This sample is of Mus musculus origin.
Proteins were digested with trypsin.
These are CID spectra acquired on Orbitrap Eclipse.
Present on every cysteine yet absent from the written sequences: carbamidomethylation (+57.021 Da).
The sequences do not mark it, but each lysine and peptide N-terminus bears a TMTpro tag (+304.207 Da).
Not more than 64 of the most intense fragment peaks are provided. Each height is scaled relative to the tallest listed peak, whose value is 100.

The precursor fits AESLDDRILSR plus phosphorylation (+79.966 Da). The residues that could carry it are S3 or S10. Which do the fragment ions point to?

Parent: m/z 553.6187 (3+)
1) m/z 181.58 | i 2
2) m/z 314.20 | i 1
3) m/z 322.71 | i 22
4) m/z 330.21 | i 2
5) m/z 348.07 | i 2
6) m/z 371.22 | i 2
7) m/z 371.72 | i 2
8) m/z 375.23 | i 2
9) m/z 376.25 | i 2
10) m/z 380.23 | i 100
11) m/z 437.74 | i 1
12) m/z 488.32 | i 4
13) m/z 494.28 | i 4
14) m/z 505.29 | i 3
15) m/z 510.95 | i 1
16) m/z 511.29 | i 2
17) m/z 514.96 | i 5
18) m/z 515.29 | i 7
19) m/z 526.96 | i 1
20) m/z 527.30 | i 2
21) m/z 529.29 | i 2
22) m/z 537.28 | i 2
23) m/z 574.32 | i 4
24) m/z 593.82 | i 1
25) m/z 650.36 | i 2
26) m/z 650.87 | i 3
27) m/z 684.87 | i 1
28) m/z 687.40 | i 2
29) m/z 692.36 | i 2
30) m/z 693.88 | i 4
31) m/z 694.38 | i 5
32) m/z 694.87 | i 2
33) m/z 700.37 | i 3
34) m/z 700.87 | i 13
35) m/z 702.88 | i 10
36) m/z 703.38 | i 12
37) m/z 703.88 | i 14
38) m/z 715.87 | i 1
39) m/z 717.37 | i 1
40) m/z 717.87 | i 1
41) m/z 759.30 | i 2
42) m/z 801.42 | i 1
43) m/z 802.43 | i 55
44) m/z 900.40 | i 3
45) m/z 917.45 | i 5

With the modification on S3 there is a fit to y5²⁺ at 322.71, y6²⁺ at 380.23 and y8²⁺ at 494.28; with it on S10 there is not. Site = S3; peptide = AES[Phospho]LDDRILSR.

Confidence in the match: 99%
Labelled peaks: 380.23 y6²⁺, 802.43 b5-H3PO4, 322.71 y5²⁺, 694.38 b10-H3PO4²⁺ iso1, 917.45 b6-H3PO4, 494.28 y8²⁺, 488.32 y4, 574.32 b3-H3PO4, 693.88 b10-H3PO4²⁺, 505.29 b2, 900.40 b5, 650.87 b9-H3PO4²⁺ iso1, 375.23 y3, 371.22 y6-H2O²⁺, 650.36 b9-H3PO4²⁺, 537.28 b7-H3PO4²⁺, 371.72 y6-NH3²⁺, 376.25 b1, 687.40 b4-H3PO4, 593.82 b8-H3PO4²⁺, 437.74 y7²⁺, 314.20 y5-NH3²⁺